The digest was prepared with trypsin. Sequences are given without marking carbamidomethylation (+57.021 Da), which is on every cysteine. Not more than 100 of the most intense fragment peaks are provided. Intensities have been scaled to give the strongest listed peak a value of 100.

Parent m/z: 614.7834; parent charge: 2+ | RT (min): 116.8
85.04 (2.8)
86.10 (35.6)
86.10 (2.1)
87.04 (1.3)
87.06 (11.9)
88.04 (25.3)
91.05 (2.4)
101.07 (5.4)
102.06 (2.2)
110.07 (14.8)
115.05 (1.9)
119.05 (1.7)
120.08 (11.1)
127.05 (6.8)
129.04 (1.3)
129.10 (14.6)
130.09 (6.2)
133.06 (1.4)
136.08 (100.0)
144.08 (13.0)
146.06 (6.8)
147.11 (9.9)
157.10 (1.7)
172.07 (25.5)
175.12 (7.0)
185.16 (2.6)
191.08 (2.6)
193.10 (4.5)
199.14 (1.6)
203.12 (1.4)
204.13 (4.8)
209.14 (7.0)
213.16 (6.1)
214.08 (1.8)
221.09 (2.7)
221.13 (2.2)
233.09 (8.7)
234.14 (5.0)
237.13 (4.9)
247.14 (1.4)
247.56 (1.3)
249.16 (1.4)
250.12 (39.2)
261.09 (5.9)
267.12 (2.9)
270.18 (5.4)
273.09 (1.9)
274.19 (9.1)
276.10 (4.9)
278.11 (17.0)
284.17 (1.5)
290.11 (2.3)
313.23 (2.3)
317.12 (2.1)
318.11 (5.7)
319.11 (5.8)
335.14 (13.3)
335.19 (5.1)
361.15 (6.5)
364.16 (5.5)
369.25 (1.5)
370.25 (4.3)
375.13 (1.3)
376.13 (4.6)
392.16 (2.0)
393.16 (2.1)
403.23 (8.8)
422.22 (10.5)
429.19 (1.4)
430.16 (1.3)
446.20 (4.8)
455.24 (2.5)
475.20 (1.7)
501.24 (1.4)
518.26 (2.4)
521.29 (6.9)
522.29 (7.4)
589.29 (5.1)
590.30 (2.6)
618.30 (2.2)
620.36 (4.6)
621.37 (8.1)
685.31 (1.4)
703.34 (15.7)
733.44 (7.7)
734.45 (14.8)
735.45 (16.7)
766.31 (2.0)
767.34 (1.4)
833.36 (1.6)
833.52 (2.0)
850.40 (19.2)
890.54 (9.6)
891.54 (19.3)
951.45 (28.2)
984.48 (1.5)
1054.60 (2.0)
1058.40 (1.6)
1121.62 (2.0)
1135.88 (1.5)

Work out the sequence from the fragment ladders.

At charge 2+, a precursor m/z of 614.7834 gives a neutral mass of 1227.552 Da.

In the y series, reading runs from the C-terminus and begins at water plus a proton (19.018):
y1 175.12: +156.10 = R
y2 274.19: +99.07 = V
y3 403.23: +129.04 = E
y4 518.26: +115.03 = D
y5 589.29: +71.03 = A
y6 703.34: +114.05 = N
y7 850.40: +147.06 = F
y8 951.45: +101.05 = T
Spacing between the final y ion and MH+: 277.11 = possibly N + Y (order not shown)

These steps get as far as [277.11]TFNADEVR, leaving the gaps open.

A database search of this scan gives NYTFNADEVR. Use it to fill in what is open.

277.11: NY, 277.106 by calculation
The whole peptide comes to 1227.552 Da, against 1227.552 measured.

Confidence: 0.99
Peak assignments:
87.06,a1+
88.04,immonium D
102.06,immonium E
120.08,immonium F
136.08,immonium Y
175.12,y1+
250.12,a2+
261.09,b2-NH3+
274.19,y2+
278.11,b2+
361.15,b3-H2O+
403.23,y3+
430.16,internal-NADE
518.26,y4+
589.29,y5+
703.34,y6+
850.40,y7+
951.45,y8+